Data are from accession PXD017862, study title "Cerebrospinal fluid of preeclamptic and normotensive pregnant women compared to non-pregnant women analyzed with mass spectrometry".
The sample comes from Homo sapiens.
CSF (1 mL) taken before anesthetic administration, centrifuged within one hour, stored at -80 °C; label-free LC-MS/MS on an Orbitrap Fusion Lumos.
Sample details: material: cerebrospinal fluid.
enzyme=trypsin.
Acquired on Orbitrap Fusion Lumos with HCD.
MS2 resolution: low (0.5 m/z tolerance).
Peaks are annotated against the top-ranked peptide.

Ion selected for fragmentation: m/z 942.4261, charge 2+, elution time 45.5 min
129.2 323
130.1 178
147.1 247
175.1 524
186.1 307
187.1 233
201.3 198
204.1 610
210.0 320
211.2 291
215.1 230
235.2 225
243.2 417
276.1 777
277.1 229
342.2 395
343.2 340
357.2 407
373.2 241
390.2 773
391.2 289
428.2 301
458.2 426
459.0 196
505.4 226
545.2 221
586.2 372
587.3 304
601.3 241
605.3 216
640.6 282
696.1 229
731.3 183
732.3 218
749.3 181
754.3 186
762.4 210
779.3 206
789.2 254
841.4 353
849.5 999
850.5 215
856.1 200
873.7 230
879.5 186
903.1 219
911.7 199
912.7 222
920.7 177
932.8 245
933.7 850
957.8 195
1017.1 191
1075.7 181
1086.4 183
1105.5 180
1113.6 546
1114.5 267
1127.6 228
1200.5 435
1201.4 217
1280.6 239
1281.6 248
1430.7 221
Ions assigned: y1 (175.1), y2 (276.1), y3 (391.2), y6 (779.3), y13²⁺ (849.5), b2 (187.1), b4 (458.2), b7 (879.5), b9 (1105.5), y3-H2O (373.2), y5-H2O (601.3), y10-NH3 (1280.6), b6-H2O (732.3), y6-NH3 or y12-H2O²⁺ (762.4), precursor-H2O²⁺ (933.7)
Interpretation: ADRDQ[Deamidated]YELLC[Carbamidomethyl]LDN[Deamidated]TR [0.30]; or none of these [0.70]